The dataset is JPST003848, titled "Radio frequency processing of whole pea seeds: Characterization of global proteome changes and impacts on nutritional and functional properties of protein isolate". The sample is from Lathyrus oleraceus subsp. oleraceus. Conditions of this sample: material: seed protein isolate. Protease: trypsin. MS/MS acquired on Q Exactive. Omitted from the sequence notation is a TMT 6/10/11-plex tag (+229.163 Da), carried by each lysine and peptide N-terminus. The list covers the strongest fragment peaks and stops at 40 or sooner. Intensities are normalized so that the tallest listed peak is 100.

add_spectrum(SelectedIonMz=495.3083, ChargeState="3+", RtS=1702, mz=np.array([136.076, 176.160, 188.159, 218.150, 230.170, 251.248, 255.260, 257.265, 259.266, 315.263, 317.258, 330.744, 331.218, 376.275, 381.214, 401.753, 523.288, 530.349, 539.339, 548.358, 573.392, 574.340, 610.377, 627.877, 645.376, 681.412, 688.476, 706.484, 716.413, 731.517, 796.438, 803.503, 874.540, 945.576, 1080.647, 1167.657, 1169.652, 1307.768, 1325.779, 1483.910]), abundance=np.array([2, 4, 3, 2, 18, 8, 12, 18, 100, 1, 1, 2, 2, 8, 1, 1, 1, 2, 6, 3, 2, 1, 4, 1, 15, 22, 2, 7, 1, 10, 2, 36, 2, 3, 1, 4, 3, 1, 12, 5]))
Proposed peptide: TKDAAYK
Confidence: high
Molecular formula: C59[13C]12H117N12[15N]3O18; Theoretical neutral mass: 1482.9015 Da; Explained intensity: 34%; Bonds covered: 6 of 6; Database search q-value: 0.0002; From protein: Uncharacterized protein (KIW84_040763, A0A9D5AKI1)
Fragment annotation: 136.076 is imm(Y), 230.170 is tag ion, 331.218 is b1, 376.275 is y1, 539.339 is y2, 610.377 is y3, 681.412 is y4, 688.476 is b2, 796.438 is y5, 803.503 is b3, 874.540 is b4, 945.576 is b5, 1483.910 is prec